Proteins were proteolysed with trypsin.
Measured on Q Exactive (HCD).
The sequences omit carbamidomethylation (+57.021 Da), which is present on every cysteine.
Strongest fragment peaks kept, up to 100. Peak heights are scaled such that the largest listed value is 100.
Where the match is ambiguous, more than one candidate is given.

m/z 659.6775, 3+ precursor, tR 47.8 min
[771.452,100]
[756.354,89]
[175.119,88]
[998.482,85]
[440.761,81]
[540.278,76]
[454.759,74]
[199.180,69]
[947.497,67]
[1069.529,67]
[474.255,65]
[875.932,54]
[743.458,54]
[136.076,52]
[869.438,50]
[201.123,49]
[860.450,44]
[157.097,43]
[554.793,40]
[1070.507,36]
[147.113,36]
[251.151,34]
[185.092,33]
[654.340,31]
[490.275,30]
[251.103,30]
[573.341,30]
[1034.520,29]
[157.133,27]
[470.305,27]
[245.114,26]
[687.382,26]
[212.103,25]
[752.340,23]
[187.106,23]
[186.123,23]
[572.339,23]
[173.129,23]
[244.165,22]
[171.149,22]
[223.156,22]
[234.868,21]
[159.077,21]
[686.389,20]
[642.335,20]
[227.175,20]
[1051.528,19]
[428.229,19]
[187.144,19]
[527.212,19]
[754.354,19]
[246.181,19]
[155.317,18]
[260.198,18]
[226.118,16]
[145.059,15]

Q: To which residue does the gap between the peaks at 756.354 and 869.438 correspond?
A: Observed 113.084, residue mass 113.084, matched to leucine or isoleucine (L/I).

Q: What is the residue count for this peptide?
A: 17 residues.

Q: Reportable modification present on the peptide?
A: No, none to report.

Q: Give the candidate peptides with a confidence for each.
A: LISRPGFHAELTDYTTR
Estimated confidence: 0.99

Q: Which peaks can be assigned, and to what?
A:
imm. Y	136.076
int. IS-CO	173.129
y(1)	175.119
a(2)	199.180
int. IS	201.123
b(2)	227.175
b(8)^2	454.759
b(4)	470.305
b(9)^2	490.275
y(4)	540.278
b(10)^2	554.793
a(7)	743.458
y(13)^2	754.354
y(6)	756.354
b(7)	771.452
y(7)	869.438
y(15)^2	875.932
y(8)	998.482
y(9)	1069.529

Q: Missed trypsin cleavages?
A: Count: 0.

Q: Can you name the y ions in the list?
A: y1, y4, y6, y7, y8, y9, y13 and y15.

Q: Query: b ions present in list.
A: b2, b4, b7, b8, b9 and b10.

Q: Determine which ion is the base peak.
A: The ion at m/z 771.452 is b(7), corresponding to the first 7 residues (LISRPGF), charge 1+.